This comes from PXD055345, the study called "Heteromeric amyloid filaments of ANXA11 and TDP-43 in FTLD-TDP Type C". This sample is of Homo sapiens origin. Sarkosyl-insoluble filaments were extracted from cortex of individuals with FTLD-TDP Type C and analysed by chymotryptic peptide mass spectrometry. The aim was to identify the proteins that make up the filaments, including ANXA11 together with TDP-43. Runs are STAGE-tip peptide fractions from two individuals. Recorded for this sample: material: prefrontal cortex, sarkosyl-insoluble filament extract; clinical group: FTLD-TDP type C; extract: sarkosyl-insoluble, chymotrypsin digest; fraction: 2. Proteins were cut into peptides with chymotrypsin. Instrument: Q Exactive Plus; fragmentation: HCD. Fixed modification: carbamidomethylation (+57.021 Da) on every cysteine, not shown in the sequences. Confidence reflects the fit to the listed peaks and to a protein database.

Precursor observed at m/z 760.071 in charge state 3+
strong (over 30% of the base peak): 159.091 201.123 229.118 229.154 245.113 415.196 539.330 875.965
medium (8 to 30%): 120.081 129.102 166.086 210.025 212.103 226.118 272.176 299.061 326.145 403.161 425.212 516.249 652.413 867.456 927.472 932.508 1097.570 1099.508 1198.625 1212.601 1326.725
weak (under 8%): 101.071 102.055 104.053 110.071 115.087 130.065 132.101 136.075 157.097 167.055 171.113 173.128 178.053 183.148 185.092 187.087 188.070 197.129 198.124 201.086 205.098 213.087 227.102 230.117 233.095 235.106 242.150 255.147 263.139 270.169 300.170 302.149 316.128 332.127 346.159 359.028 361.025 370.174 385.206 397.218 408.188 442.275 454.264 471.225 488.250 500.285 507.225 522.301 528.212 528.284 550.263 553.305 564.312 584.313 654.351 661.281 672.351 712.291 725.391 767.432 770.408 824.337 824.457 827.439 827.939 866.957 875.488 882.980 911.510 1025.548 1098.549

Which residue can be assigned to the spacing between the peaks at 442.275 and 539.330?
The spacing comes out at 97.055. That corresponds to proline (P), residue mass 97.053.

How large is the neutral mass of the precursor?
With 1.00728 as the proton mass, (m/z − 1.00728) × 3 = 2277.191 Da.

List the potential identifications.
VEWIPNNVKTAVCDIPPRGL [high]

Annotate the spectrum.
875.965 [y16++], 159.091 [imm(W)], 415.196 [b3], 539.330 [y5], 229.118 [b2], 201.123 [a2], 652.413 [y6], 272.176 [int WI-CO], 1198.625 [y11], 927.472 [y8], 1326.725 [y12], 425.212 [int PNNV], 326.145 [int PNN], 1097.570 [y10], 867.456 [y16-NH3++], 932.508 [y17++], 212.103 [int PN], 1025.548 [y18++], 528.284 [b4], 827.939 [y15++ isotope], 102.055 [imm(E)], 767.432 [y7], 500.285 [a4], 300.170 [int WI], 553.305 [int PNNVK], 827.439 [y15++], 316.128 [int EW], 442.275 [y4], 171.113 [y2-H2O], 132.101 [y1], 522.301 [y5-NH3], 270.169 [y5++], 866.957 [y16-H2O++], 654.351 [int PNNVKT]

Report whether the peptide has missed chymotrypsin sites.
The chain stayed uncut after W3, which makes 1.

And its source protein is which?
Tubulin beta-4A chain (TUBB4A, P04350), residues 342 to 361; number of other genes with the same peptide: 4.